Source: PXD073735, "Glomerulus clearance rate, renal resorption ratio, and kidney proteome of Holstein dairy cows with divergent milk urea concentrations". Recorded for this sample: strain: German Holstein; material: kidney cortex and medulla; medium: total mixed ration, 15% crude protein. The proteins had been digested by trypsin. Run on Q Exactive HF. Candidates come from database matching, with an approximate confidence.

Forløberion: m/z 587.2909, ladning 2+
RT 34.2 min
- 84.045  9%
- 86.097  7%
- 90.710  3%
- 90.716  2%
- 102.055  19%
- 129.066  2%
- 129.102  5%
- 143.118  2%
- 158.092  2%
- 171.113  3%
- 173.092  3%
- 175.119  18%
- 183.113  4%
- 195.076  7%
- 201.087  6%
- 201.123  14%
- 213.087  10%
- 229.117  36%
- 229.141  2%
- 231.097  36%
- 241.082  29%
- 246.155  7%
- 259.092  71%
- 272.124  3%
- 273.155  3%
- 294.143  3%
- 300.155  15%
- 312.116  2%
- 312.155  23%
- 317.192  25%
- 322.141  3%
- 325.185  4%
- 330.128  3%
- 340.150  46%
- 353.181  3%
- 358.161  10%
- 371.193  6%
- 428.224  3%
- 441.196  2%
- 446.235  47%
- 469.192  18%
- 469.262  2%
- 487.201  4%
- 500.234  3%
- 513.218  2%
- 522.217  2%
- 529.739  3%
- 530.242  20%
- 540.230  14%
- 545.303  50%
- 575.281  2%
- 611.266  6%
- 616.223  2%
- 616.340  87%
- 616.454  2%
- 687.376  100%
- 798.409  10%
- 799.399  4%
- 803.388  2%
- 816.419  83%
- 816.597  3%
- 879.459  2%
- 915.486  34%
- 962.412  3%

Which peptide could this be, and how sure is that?
#1 EEVEAAVEAAR [99%]

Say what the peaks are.
84.045: immonium E-H2O | 102.055: a(1) | 143.118: int. AV-CO | 158.092: y(1)-NH3 | 171.113: int. AV | 173.092: int. EA-CO | 175.119: y(1) | 201.087: int. EA | 201.123: int. EV-CO | 229.117: int. EV | 231.097: a(2) | 241.082: b(2)-H2O | 246.155: y(2) | 259.092: b(2) | 272.124: int. EAA | 273.155: y(5)++ | 300.155: int. VEA | 317.192: y(3) | 340.150: b(3)-H2O | 358.161: b(3) | 371.193: int. VEAA | 428.224: y(4)-H2O | 446.235: y(4) | 469.192: b(4)-H2O | 487.201: b(4) | 540.230: b(5)-H2O | 545.303: y(5) | 611.266: b(6)-H2O | 616.340: y(6) | 687.376: y(7) | 798.409: y(8)-H2O | 799.399: y(8)-NH3 | 816.419: y(8) | 915.486: y(9)

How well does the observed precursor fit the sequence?
Against the calculated m/z of 587.2909, the error is -0.1 ppm.

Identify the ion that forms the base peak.
The ion y(7) gives the peak at m/z 687.376; it corresponds to the last 7 residues (AAVEAAR), charge 1+.